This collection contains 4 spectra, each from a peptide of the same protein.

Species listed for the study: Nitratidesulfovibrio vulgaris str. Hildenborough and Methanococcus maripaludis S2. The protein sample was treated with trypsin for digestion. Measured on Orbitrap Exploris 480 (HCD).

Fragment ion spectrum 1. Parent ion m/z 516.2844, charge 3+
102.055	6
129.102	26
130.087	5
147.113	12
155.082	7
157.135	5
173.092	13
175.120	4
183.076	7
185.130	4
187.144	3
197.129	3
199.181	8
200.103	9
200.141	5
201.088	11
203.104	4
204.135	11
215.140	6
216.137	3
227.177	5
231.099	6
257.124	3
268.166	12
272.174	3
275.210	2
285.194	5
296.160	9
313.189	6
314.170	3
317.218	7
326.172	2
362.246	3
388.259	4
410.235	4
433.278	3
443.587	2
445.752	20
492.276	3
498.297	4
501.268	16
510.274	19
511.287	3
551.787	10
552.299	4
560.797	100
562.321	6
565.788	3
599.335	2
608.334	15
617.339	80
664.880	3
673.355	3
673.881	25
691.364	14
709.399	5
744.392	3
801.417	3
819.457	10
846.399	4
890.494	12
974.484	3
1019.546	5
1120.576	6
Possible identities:
1. EAILTEAKEEASKK	99%
Assigned peaks:
102.055	6	a1
129.102	26	y1-H2O
130.087	5	y1-NH3
147.113	12	y1
155.082	7	none
157.135	5	internal AI-CO
173.092	13	a2
175.120	4	none
183.076	7	b2-H2O
185.130	4	internal AI
187.144	3	internal LT-CO
197.129	3	internal LT-H2O
199.181	8	internal IL-CO
200.103	9	none
200.141	5	internal AK
201.088	11	b2
203.104	4	internal TE-CO
204.135	11	none
215.140	6	internal LT
216.137	3	internal SK
227.177	5	internal IL
231.099	6	internal TE
257.124	3	none
268.166	12	none
272.174	3	none
275.210	2	y2
285.194	5	none
296.160	9	b3-H2O
313.189	6	none
314.170	3	b3
317.218	7	none
326.172	2	none
362.246	3	none
388.259	4	none
410.235	4	y7^2
433.278	3	y4
443.587	2	none
445.752	20	y8^2
492.276	3	none
498.297	4	none
501.268	16	y9-H2O^2
510.274	19	y9^2
511.287	3	none
551.787	10	y10-H2O^2
552.299	4	none
560.797	100	y10^2
562.321	6	y5
565.788	3	none
599.335	2	none
608.334	15	y11-H2O^2
617.339	80	y11^2
664.880	3	y12-H2O^2
673.355	3	y6-H2O
673.881	25	y12^2
691.364	14	y6
709.399	5	y13^2
744.392	3	none
801.417	3	none
819.457	10	y7
846.399	4	none
890.494	12	y8
974.484	3	none
1019.546	5	y9
1120.576	6	y10

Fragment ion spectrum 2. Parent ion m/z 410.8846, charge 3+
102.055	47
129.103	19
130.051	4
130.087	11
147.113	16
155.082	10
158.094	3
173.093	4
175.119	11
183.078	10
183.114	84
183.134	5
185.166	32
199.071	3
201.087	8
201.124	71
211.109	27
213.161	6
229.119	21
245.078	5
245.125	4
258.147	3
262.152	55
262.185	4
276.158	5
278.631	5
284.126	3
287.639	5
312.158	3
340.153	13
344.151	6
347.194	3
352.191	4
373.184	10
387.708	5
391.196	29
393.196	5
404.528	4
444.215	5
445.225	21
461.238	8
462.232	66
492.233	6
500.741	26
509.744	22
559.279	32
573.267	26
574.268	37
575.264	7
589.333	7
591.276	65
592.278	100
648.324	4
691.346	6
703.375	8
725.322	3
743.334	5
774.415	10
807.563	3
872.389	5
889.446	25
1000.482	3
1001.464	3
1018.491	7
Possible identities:
1. IVEDANKNAEK	99%
Assigned peaks:
102.055	47	immonium E
129.103	19	y1-H2O
130.051	4	none
130.087	11	y1-NH3
147.113	16	y1
155.082	10	none
158.094	3	none
173.093	4	none
175.119	11	none
183.078	10	none
183.114	84	none
183.134	5	none
185.166	32	a2
199.071	3	none
201.087	8	none
201.124	71	none
211.109	27	none
213.161	6	b2
229.119	21	none
245.078	5	none
245.125	4	none
258.147	3	y2-H2O
262.152	55	none
262.185	4	none
276.158	5	y2
278.631	5	none
284.126	3	none
287.639	5	none
312.158	3	none
340.153	13	none
344.151	6	none
347.194	3	y3
352.191	4	y6^2
373.184	10	none
387.708	5	y7^2
391.196	29	none
393.196	5	none
404.528	4	none
444.215	5	y4-NH3
445.225	21	y8^2
461.238	8	y4
462.232	66	none
492.233	6	none
500.741	26	y9-H2O^2
509.744	22	y9^2
559.279	32	y10^2
573.267	26	none
574.268	37	none
575.264	7	none
589.333	7	y5
591.276	65	none
592.278	100	none
648.324	4	none
691.346	6	none
703.375	8	y6
725.322	3	none
743.334	5	none
774.415	10	y7
807.563	3	none
872.389	5	none
889.446	25	y8
1000.482	3	y9-H2O
1001.464	3	y9-NH3
1018.491	7	y9

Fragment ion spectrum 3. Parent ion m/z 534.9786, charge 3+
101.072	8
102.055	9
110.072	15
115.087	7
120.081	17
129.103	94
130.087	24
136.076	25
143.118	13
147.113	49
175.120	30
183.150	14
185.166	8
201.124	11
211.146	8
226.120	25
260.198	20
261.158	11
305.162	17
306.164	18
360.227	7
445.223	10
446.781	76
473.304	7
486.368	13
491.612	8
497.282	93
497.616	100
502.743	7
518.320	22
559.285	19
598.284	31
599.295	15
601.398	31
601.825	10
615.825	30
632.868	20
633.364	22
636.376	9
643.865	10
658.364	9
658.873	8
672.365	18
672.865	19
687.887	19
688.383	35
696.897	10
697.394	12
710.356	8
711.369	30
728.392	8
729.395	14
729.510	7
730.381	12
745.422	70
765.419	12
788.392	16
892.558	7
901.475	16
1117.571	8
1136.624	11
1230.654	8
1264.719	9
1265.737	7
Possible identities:
1. LPQKEDYKDILLK	99%
Assigned peaks:
101.072	8	immonium Q
102.055	9	immonium E
110.072	15	none
115.087	7	none
120.081	17	none
129.103	94	y1-H2O
130.087	24	y1-NH3
136.076	25	immonium Y
143.118	13	none
147.113	49	y1
175.120	30	none
183.150	14	a2
185.166	8	none
201.124	11	none
211.146	8	b2
226.120	25	internal PQ
260.198	20	y2
261.158	11	none
305.162	17	none
306.164	18	none
360.227	7	none
445.223	10	none
446.781	76	y7^2
473.304	7	none
486.368	13	y4
491.612	8	none
497.282	93	y12^3
497.616	100	y12^3 iso1
502.743	7	none
518.320	22	none
559.285	19	b9^2
598.284	31	internal PQKED
599.295	15	none
601.398	31	y5
601.825	10	none
615.825	30	b10^2
632.868	20	y10^2
633.364	22	y10^2 iso1
636.376	9	none
643.865	10	none
658.364	9	none
658.873	8	none
672.365	18	b11^2
672.865	19	b11^2 iso1
687.887	19	y11-H2O^2
688.383	35	y11-NH3^2
696.897	10	y11^2
697.394	12	y11^2 iso1
710.356	8	none
711.369	30	b6
728.392	8	none
729.395	14	none
729.510	7	none
730.381	12	none
745.422	70	y12^2
765.419	12	none
788.392	16	none
892.558	7	y7
901.475	16	none
1117.571	8	b9
1136.624	11	y9
1230.654	8	b10
1264.719	9	y10
1265.737	7	none

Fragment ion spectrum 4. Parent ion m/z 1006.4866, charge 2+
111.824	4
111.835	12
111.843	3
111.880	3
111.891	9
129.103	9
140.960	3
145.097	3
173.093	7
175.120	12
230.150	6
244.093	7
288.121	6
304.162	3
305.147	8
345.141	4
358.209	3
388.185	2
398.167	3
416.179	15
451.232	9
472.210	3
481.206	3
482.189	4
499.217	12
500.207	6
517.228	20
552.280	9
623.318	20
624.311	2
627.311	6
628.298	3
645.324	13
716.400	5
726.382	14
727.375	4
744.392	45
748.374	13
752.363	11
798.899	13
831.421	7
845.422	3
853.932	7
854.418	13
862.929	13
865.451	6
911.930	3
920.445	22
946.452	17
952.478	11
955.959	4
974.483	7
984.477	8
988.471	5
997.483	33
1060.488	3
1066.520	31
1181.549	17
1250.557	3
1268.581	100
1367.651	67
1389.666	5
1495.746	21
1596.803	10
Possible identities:
1. TADQTKVSDNSLEATFER	99%
Assigned peaks:
111.824	4	none
111.835	12	none
111.843	3	none
111.880	3	none
111.891	9	none
129.103	9	none
140.960	3	none
145.097	3	a2
173.093	7	b2
175.120	12	y1
230.150	6	internal TK
244.093	7	internal DQ
288.121	6	b3
304.162	3	y2
305.147	8	none
345.141	4	internal DQT
358.209	3	internal QTK
388.185	2	a4
398.167	3	b4-H2O
416.179	15	b4
451.232	9	y3
472.210	3	none
481.206	3	none
482.189	4	none
499.217	12	b5-H2O
500.207	6	none
517.228	20	b5
552.280	9	y4
623.318	20	y5
624.311	2	none
627.311	6	b6-H2O
628.298	3	b6-NH3
645.324	13	b6
716.400	5	a7
726.382	14	b7-H2O
727.375	4	none
744.392	45	b7
748.374	13	y13^2
752.363	11	y6
798.899	13	y14^2
831.421	7	b8
845.422	3	none
853.932	7	y15-H2O^2
854.418	13	y15-NH3^2
862.929	13	y15^2
865.451	6	y7
911.930	3	y16-NH3^2
920.445	22	y16^2
946.452	17	b9
952.478	11	y8
955.959	4	y17^2
974.483	7	none
984.477	8	none
988.471	5	none
997.483	33	precursor-H2O^2
1060.488	3	b10
1066.520	31	y9
1181.549	17	y10
1250.557	3	none
1268.581	100	y11
1367.651	67	y12
1389.666	5	b13
1495.746	21	y13
1596.803	10	y14

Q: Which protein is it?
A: A-type ATP synthase subunit E (atpE, Q6LYF0, Methanococcus maripaludis).

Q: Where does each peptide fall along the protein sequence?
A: IVEDANKNAEK (10-20), EAILTEAKEEASKK (30-43), LPQKEDYKDILLK (96-108), TADQTKVSDNSLEATFER (172-189).

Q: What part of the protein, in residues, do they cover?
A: 28% (56 of 203 residues).